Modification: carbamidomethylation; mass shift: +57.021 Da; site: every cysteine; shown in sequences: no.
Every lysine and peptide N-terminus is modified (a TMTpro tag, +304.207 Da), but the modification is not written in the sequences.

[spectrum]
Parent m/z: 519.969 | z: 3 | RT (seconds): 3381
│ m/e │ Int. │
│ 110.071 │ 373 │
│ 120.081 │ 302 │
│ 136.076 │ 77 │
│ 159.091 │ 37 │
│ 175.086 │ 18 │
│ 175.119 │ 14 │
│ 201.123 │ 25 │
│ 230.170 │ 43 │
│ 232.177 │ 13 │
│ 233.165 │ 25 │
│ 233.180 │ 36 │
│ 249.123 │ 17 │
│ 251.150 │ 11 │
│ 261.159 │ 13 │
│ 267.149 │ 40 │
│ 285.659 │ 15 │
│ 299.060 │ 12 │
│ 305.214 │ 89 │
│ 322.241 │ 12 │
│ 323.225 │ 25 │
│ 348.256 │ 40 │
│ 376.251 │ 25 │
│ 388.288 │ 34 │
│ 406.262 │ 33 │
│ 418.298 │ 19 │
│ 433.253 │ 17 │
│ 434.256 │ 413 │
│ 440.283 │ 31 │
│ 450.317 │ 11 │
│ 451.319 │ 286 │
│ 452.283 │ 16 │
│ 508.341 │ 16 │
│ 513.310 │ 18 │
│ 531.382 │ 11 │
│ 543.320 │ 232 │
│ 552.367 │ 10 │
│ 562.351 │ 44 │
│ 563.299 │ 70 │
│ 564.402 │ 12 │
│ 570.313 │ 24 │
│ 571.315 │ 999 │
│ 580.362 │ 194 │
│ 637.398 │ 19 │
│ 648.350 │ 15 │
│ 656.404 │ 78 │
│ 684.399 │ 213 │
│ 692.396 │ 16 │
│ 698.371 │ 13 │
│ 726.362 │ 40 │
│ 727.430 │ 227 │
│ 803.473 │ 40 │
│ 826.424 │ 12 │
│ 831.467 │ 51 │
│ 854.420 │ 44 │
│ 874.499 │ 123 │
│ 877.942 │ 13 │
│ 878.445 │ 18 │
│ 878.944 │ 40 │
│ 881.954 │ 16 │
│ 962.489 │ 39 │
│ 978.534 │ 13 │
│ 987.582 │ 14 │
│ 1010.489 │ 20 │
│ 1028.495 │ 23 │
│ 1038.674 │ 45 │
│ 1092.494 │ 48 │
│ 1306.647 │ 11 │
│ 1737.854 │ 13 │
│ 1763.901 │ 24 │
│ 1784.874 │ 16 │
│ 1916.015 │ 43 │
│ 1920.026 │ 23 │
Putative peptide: EHLFFEK [0.99]
Modifications: only the fixed ones
Calculated monoisotopic mass: 1556.8848 Da
Species: Rattus norvegicus
Observed mass: 1556.885 Da
Order taken from the database: none
Labelled peaks: y1 451.319, y2 580.362, y3 727.430, y4 874.499, y5 987.582, b1 434.256, b2 571.315, b3 684.399, b4 831.467, b5 978.534, y2-H2O 562.351, a1 406.262, a2 543.320, a3 656.404, a4 803.473, internal-LF-CO 233.165, internal-HL 251.150, internal-LF 261.159, imm(H) 110.071, imm(F) 120.081, cleaved tag 305.214

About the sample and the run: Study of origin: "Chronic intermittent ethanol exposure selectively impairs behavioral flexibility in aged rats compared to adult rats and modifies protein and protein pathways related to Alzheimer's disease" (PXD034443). This one is from Rattus norvegicus. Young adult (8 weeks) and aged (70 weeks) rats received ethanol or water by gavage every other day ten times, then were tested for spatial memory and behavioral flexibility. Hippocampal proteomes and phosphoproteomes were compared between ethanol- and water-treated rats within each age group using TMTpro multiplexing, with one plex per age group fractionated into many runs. Conditions of this sample: material: hippocampus; time: aged (70 weeks old at start); tmt mix: ethanol gavage and water gavage rats; fraction: 17. Digestion protease: trypsin. For these measurements the instrument was Q Exactive HF.